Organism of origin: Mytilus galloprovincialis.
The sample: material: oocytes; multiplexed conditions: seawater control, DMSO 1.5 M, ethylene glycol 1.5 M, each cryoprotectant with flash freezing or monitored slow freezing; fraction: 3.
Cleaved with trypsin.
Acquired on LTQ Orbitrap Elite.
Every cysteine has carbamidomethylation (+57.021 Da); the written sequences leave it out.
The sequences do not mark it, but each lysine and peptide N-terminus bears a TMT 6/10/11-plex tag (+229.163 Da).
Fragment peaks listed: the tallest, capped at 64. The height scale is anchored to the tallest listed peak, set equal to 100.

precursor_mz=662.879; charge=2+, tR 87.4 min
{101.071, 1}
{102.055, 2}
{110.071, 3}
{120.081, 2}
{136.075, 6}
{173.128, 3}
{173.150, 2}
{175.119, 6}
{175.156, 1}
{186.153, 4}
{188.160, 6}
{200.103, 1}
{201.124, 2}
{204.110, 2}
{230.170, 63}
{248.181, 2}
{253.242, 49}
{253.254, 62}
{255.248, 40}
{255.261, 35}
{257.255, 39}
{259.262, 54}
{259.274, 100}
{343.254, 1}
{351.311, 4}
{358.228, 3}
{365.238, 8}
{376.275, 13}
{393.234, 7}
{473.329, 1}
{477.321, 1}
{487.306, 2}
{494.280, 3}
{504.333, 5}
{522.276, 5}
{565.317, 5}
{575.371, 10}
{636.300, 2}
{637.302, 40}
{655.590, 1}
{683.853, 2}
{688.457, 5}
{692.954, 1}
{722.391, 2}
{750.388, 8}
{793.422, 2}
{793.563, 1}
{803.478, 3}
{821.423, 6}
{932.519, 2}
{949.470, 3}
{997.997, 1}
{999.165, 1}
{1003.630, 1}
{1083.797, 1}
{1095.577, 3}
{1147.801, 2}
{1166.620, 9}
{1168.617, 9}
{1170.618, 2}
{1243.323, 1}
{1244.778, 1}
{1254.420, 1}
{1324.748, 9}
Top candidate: YEDIAQK (near certain, 99%)
Molecular formula: C54[13C]8H99N11[15N]2O18
Explained intensity: 30%
Backbone bonds with an ion: 6 of 6
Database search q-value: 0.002
Taxon: Homo sapiens
Precursor neutral mass: 1323.743 Da
Cleavage: one end was not made by the enzyme
Residues whose order the peaks leave open: none
Ion assignments: 101.07 (Imm-Q); 102.06 (Imm-E); 136.08 (Imm-Y); 230.17 (cleaved tag); 365.24 (a1); 376.28 (y1); 393.23 (b1); 487.31 (y2-NH3); 494.28 (a2); 504.33 (y2); 522.28 (b2); 575.37 (y3); 637.30 (b3); 688.46 (y4); 722.39 (a4); 750.39 (b4); 803.48 (y5); 821.42 (b5); 932.52 (y6); 1324.75 (precursor)